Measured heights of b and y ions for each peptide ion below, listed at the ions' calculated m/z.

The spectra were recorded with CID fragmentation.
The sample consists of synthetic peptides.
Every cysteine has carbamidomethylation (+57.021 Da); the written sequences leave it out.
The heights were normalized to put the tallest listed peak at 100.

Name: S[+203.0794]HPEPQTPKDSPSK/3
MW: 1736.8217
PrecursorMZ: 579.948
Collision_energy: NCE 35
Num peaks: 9
418.230 5 y4
428.178 2 b2
542.785 8 y10++
655.833 100 y12++
661.352 3 y6
704.323 3 b11++
758.404 9 y7
1084.563 2 y10
1310.659 3 y12

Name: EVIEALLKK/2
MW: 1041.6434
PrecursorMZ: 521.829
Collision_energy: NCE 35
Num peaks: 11
229.118 27 b2
275.208 9 y2
388.292 18 y3
407.773 64 y7++
457.308 18 y8++
501.376 18 y4
572.413 55 y5
655.366 18 b6
701.456 82 y6
768.450 18 b7
814.540 100 y7

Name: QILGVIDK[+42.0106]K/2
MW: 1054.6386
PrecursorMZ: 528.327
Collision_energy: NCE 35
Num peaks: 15
242.150 11 b2
317.218 26 y2
355.234 8 b3
407.755 31 y7++
412.255 1 b4
432.245 31 y3
464.297 1 y8++
511.324 9 b5
545.329 100 y4
624.408 3 b6
644.398 11 y5
701.419 45 y6
739.435 8 b7
814.503 37 y7
909.540 3 b8

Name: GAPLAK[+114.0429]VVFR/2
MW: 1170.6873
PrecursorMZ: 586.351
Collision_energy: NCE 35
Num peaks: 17
175.119 1 y1
322.187 11 y2
381.735 2 y5++
410.240 4 b5
421.256 6 y3
473.795 1 y7++
520.324 6 y4
522.322 100 y8++
557.840 3 y9++
652.378 3 b6
751.446 3 b7
762.462 8 y5
833.499 6 y6
850.515 9 b8
946.583 1 y7
997.583 3 b9
1043.636 1 y8

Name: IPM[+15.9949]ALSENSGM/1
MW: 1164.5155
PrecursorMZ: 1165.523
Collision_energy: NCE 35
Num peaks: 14
358.180 3 b3
408.155 2 y4
429.217 74 b4
542.301 77 b5
624.229 16 y6
629.333 23 b6
737.313 34 y7
758.375 70 b7
808.351 70 y8
872.418 90 b8
955.386 56 y9
959.450 61 b9
1016.472 59 b10
1052.439 100 y10

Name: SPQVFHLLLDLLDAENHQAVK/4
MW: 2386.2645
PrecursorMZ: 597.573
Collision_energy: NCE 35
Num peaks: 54
185.092 4 b2
232.798 2 y6+++
246.181 2 y2
299.491 1 y8+++
313.151 2 b3
317.218 2 y3
337.833 2 y9+++
348.677 11 b6++
375.528 1 y10+++
405.219 12 b7++
412.219 5 b4
413.214 3 y7++
445.277 5 y4
448.733 32 y8++
451.565 3 y12+++
461.761 18 b8++
489.260 5 y13+++
506.246 14 y9++
518.303 9 b9++
526.954 4 y14+++
559.287 3 b5
562.788 25 y10++
564.649 6 y15+++
575.816 100 b10++
582.336 7 y5
610.335 12 y16+++
619.330 20 y11++
632.358 8 b11++
659.358 42 y17+++
676.844 44 y12++
688.900 3 b12++
691.025 1 b18+++
692.381 44 y18+++
696.346 15 b6
714.704 1 b19+++
733.386 73 y13++
735.067 66 y19+++
746.414 8 b13++
747.727 2 b20+++
767.418 12 y20+++
781.932 3 b14++
789.928 39 y14++
809.430 7 b7
825.421 3 y7
846.454 18 b15++
896.458 3 y8
914.999 4 y16++
922.515 7 b8
972.005 2 b17++
988.534 3 y17++
1011.485 3 y9
1035.599 2 b9
1071.553 5 b19++
1150.625 3 b10

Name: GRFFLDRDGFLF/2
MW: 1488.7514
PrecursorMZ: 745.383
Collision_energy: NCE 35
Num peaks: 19
214.130 2 b2
279.170 4 y2
446.743 7 b7++
504.257 100 b8++
508.267 3 b4
532.767 5 b9++
565.287 1 y9++
598.287 8 y5
606.301 15 b10++
621.351 7 b5
638.822 3 y10++
662.844 31 b11++
716.872 3 y11++
736.378 80 b6
754.388 67 y6
869.415 9 y7
982.499 7 y8
1129.568 10 y9
1276.636 16 y10

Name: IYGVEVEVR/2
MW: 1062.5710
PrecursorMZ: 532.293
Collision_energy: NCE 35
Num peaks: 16
175.119 1 y1
274.187 6 y2
277.155 28 b2
334.176 10 b3
403.230 8 y3
433.245 17 b4
475.751 11 y8++
502.298 14 y4
562.287 6 b5
631.341 52 y5
661.356 5 b6
730.409 7 y6
787.431 100 y7
790.398 5 b7
889.467 2 b8
950.494 10 y8

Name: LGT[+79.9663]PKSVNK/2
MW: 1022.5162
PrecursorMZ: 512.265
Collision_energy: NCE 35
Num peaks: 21
147.113 3 y1
171.113 3 b2
261.156 10 y2
332.657 2 b6++
336.706 16 y6++
352.127 54 b3
360.224 24 y3
382.191 1 b7++
427.213 17 y7++
439.213 11 b8++
447.256 30 y4
449.180 22 b4
455.723 25 y8++
575.351 7 y5
577.275 12 b5
664.307 3 b6
672.404 100 y6
763.375 14 b7
853.418 2 y7
877.418 34 b8
910.439 1 y8

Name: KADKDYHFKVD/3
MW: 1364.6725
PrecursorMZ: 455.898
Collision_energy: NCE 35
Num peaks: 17
233.113 2 y2
254.642 1 y4++
315.166 3 b3
323.171 8 y5++
361.208 2 y3
404.703 100 y6++
429.709 8 b7++
443.261 7 b4
503.243 3 b8++
508.277 15 y4
526.264 12 y8++
558.288 18 b5
567.291 5 b9++
583.777 14 y9++
616.825 10 b10++
619.296 24 y10++
645.336 3 y5

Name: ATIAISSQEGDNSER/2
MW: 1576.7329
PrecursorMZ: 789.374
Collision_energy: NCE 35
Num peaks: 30
286.176 4 b3
304.162 2 y2
357.213 18 b4
391.194 11 y3
467.697 2 y8++
470.297 23 b5
505.237 11 y4
511.213 13 y9++
554.729 1 y10++
557.329 10 b6
611.271 5 y11++
620.263 13 y5
644.361 4 b7
646.789 9 y12++
677.285 54 y6
703.331 15 y13++
753.855 4 y14++
772.420 63 b8
806.328 49 y7
901.463 28 b9
934.386 23 y8
958.484 5 b10
1021.418 41 y9
1073.511 13 b11
1108.450 100 y10
1187.554 12 b12
1221.534 27 y11
1274.586 5 b13
1292.571 10 y12
1403.629 9 b14